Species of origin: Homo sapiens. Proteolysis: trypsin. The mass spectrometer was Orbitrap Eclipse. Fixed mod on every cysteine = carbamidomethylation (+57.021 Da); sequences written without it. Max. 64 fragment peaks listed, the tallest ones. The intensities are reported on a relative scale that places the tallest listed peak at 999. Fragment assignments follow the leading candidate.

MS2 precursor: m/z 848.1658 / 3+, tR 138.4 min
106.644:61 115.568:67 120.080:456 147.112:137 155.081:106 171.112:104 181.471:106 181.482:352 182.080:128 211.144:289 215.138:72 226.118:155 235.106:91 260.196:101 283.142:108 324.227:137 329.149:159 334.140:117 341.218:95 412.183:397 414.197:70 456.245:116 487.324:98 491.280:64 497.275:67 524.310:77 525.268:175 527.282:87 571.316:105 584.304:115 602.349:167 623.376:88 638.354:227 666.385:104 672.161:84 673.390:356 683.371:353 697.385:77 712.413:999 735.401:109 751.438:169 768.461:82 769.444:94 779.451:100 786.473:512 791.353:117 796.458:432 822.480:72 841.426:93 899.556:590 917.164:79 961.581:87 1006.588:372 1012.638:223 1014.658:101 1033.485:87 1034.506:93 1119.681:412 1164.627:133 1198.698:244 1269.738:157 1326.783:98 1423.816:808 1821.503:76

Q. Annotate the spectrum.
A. 147.11 [y1 +K] | 260.20 [y2 +I] | 487.32 [y4 +NI] | 602.35 [y5 +D] | 673.39 [y6 +A] | 786.47 [y7 +I] | 899.56 [y8 +I] | 1012.64 [y9 +I] | 1198.70 [y11 +GE] | 1269.74 [y12 +A] | 1423.82 [y14 +PG] | 712.41 [y14 2+] | 171.11 [b2 +GI] | 456.25 [b5 +EGV] | 584.30 [b6 +Q] | 683.37 [b7 +V] | 796.46 [b8 +I] | 1006.59 [b10 +PL] | 1119.68 [b11 +I] | 768.46 [y7-H2O] | 769.44 [y7-NH3] | 155.08 [internal PG] | 211.14 [internal IP] | 226.12 [internal PGA] | 283.14 [internal PGAG] | 324.23 [internal IPL] | 341.22 [internal QVI] | 412.18 [internal PGAGE] | 414.20 [internal EGVQ] | 525.27 [internal PGAGEI]

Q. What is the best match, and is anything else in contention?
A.
#1 GIEGVQVIPLIPGAGEIIIADNIIK (99%)